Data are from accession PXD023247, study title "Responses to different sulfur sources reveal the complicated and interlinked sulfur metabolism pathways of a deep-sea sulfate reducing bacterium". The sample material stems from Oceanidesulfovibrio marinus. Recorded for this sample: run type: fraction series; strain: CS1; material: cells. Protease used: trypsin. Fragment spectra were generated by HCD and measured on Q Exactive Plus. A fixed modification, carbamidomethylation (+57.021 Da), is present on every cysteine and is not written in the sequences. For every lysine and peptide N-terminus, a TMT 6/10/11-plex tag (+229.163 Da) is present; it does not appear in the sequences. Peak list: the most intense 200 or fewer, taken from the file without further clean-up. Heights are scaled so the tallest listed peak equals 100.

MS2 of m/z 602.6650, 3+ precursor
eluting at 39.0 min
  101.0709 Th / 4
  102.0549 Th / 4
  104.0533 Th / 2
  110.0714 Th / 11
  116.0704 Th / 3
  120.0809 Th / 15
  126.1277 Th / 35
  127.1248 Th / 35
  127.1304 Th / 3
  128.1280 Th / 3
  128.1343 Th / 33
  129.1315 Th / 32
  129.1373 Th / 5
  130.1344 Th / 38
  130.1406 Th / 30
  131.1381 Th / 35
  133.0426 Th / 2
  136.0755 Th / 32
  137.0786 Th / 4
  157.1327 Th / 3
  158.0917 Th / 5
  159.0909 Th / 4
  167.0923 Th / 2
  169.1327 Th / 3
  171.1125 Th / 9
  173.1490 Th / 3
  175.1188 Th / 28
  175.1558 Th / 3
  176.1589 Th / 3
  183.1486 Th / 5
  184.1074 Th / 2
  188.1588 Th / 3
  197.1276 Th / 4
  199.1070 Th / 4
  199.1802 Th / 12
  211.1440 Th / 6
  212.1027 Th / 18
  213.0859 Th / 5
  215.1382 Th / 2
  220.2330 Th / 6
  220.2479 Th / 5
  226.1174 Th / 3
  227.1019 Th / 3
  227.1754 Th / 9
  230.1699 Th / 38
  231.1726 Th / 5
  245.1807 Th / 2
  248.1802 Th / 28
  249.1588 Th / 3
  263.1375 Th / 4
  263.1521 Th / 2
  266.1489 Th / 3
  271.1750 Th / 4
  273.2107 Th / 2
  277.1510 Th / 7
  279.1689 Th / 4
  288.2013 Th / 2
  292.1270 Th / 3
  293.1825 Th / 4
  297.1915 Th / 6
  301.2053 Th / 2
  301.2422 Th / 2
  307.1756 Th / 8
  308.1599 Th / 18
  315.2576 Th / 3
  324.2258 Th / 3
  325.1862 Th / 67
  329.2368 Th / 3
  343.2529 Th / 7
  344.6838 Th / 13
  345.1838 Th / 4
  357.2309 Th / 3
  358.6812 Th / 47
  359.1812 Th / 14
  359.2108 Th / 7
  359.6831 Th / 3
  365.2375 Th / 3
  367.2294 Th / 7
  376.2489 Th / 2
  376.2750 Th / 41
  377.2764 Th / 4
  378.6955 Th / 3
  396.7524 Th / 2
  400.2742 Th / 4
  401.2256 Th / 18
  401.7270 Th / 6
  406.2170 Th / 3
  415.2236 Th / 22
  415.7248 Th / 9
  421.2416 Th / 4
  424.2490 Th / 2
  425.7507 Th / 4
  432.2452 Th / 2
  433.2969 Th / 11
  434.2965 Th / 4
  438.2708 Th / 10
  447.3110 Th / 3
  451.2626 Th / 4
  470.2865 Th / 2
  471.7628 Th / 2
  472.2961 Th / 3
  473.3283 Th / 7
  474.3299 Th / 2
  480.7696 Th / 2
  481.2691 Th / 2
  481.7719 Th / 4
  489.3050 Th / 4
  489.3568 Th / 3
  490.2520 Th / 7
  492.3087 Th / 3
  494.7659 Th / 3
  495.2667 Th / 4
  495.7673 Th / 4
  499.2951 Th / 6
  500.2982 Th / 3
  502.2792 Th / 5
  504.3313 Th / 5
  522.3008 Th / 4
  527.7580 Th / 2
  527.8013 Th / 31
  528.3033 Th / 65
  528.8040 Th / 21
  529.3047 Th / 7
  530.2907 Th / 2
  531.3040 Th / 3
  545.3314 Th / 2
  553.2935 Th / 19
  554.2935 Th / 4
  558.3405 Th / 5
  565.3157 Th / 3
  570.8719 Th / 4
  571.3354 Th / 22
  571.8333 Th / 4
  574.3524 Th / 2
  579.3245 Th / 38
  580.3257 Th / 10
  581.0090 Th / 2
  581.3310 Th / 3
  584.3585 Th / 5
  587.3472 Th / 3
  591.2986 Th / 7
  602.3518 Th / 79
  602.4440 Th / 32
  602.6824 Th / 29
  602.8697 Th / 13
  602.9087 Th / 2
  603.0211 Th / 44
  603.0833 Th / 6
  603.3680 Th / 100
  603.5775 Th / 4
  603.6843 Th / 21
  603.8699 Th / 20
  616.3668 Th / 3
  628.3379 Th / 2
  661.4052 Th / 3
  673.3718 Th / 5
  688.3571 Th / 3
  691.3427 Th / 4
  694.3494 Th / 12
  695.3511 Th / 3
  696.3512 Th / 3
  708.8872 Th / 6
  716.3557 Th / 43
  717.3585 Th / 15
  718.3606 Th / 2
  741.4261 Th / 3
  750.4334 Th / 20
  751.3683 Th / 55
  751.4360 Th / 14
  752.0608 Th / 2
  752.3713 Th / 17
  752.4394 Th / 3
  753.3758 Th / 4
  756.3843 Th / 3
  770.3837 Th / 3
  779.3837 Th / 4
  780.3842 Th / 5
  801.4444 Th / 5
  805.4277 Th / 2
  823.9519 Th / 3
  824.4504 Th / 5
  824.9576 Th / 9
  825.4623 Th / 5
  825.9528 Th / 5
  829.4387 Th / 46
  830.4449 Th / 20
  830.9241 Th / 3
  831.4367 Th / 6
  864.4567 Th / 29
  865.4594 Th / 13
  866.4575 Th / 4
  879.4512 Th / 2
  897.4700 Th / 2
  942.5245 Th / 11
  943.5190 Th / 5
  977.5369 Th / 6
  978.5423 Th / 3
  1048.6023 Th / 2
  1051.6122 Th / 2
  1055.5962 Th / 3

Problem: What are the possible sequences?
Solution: HGEYLILGDGAYLR [very strong, 99%]

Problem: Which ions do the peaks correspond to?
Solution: imm(E) = 102.05 | imm(H) = 110.07 | reporter = 126.13 | reporter = 127.12 | reporter = 127.13 | reporter = 128.13 | reporter = 128.13 | reporter = 129.13 | reporter = 129.14 | reporter = 130.13 | reporter = 130.14 | reporter = 131.14 | imm(Y) = 136.08 | imm(Y) 13C = 137.08 | y1-NH3 = 158.09 | internal LG = 171.11 | y1 = 175.12 | internal LI-CO = 199.18 | internal LI = 227.18 | intact tag = 230.17 | intact tag 13C = 231.17 | y2-NH3 = 271.18 | b3²⁺ = 277.15 | y2 = 288.20 | internal GAY = 292.13 | b4²⁺ = 358.68 | b4²⁺ 13C = 359.18 | b4²⁺ 13C2 = 359.68 | b1 = 367.23 | b5-H2O²⁺ = 406.22 | b5²⁺ = 415.22 | b5²⁺ 13C = 415.72 | b2 = 424.25 | y3 = 451.26 | b6²⁺ = 471.76 | y4 = 522.30 | b7²⁺ = 528.30 | b7²⁺ 13C = 528.80 | b7²⁺ 13C2 = 529.30 | b3 = 553.29 | b3 13C = 554.29 | y5 = 579.32 | y5 13C = 580.33 | y5 13C2 = 581.33 | a4 = 688.36 | y6 = 694.35 | y6 13C = 695.35 | y6 13C2 = 696.35 | b4 = 716.36 | b4 13C = 717.36 | b4 13C2 = 718.36 | y7 = 751.37 | y7 13C = 752.37 | y7 13C2 = 753.38 | a5 = 801.44 | b5 = 829.44 | b5 13C = 830.44 | y8 = 864.46 | y8 13C = 865.46 | y8 13C2 = 866.46 | b6 = 942.52 | y9 = 977.54 | y9 13C = 978.54 | b7 = 1055.60